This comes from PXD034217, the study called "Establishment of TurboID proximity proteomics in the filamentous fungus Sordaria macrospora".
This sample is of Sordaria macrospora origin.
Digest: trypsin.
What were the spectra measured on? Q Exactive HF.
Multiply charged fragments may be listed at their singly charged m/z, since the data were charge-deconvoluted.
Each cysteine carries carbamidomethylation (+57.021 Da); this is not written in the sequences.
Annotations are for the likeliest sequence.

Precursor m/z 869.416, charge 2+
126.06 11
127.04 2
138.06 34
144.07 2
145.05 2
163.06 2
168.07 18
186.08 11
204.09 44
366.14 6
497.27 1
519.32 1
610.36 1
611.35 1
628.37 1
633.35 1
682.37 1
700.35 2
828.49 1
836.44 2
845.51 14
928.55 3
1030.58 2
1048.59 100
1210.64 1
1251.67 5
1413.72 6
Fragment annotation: HexNAc fragment = 138.06; HexNAc fragment = 144.07; HexNAc-2H2O = 168.07; HexNAc-H2O = 186.08; HexNAc = 204.09; HexHexNAc = 366.14; b5-H2O = 497.27; y5 = 519.32; b6-H2O = 610.36; b6-NH3 = 611.35; b6 = 628.37; y6 = 633.35; b7-NH3 = 682.37; Y0 = 845.51; Y1 = 1048.59; Y2 = 1251.67; Y3 = 1413.72
Proposed sequence: IVN[+892.3172]STIAK - very likely
Modified residues: an N-glycan of composition HexNAc2Hex3 on N3
Elemental formula: C71H124N12O37
Share of listed intensity explained: 90%
Bonds covered: 3 of 7
Source protein: Extracellular serine-rich protein (SMACR_08770, A0A8S8ZLK9)
Measured neutral mass: 1736.817 Da
Order taken from the database: I1-V2, S4-I6, A7-K8